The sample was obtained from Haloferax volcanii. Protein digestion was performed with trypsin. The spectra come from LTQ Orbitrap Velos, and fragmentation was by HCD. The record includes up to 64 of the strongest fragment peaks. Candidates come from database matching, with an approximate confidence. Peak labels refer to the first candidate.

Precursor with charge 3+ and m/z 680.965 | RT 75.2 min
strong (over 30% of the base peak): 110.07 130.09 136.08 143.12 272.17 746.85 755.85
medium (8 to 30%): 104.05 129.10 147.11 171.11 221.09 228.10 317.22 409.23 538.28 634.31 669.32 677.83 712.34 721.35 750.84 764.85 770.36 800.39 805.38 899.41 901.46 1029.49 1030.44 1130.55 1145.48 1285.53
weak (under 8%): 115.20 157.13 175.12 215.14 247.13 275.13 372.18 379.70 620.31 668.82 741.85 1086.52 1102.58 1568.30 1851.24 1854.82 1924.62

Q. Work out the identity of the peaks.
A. 175.12 = y1 | 272.17 = y2 | 409.23 = y3 | 538.28 = y4 | 669.32 = y5 | 770.36 = y6 | 899.41 = y7 | 1030.44 = y8 | 1145.48 = y9 | 171.11 = b2 | 1285.53 = y11-CH4SO | 143.12 = a2 | 221.09 = int(YG) | 104.05 = immonium M | 110.07 = immonium H | 136.08 = immonium Y

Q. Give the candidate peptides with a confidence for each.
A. GLYGTSLGM(ox)DMETMEHPR
Confidence: very strong, 98%
Lower-ranked matches: none

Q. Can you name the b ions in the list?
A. b2.

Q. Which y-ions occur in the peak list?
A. y1, y2, y3, y4, y5, y6, y7, y8 and y9.